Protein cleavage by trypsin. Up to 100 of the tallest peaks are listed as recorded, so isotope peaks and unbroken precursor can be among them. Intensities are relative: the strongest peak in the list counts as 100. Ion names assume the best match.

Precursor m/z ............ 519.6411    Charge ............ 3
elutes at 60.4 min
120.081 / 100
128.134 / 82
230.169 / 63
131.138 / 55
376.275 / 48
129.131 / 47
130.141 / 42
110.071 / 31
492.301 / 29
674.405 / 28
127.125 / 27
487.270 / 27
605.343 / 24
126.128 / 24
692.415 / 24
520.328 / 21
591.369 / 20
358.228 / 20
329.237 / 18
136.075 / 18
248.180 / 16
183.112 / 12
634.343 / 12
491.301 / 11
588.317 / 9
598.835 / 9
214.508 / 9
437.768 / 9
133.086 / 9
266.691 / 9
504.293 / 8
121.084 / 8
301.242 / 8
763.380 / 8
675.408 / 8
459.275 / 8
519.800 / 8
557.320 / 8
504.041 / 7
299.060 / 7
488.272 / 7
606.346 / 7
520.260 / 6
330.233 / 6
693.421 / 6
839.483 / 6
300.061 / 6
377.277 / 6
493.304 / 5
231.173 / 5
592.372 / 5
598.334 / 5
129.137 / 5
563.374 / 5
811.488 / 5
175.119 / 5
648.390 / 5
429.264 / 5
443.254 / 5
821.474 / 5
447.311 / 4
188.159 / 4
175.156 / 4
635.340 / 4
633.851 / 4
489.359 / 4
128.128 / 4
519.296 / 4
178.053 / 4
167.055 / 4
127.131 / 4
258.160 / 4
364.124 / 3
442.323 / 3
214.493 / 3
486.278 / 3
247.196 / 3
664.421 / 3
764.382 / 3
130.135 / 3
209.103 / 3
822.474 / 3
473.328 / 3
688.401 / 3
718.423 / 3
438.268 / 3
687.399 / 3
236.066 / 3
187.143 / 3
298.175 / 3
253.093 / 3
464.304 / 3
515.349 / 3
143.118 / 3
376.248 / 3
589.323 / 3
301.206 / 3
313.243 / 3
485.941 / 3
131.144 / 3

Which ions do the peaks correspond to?
y1+ 376.275 | y2+ 491.301 | y3+ 605.343 | y4+ 718.423 | b1+ 329.237 | b2+ 492.301 | b3+ 591.369 | b4+ 692.415 | b5+ 839.483 | y3-NH3+ 588.317 | b4-H2O+ 674.405 | b5-H2O+ 821.474 | a1+ 301.242 | a2+ 464.304 | a3+ 563.374 | a4+ 664.421 | a5+ 811.488 | imm F 120.081 | imm Y 136.075 | tag ion 230.169 | reporter 126.128 | reporter 127.125 | reporter 127.131 | reporter 128.128 | reporter 128.134 | reporter 129.131 | reporter 129.137 | reporter 130.135 | reporter 130.141 | reporter 131.138 | reporter 131.144 | imm F isotope 121.084 | tag ion isotope 231.173 | y1+ isotope 377.277 | b2+ isotope 493.304 | y3-NH3+ isotope 589.323 | b3+ isotope 592.372 | y3+ isotope 606.346 | b4-H2O+ isotope 675.408 | b4+ isotope 693.421 | b5-H2O+ isotope 822.474

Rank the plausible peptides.
[TMT6plex]-VYVTFLNDK[TMT6plex] 99%

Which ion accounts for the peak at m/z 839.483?
m/z 839.483 = b5+; the first 5 residues (VYVTF), charge 1+.

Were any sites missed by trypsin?
Zero missed sites.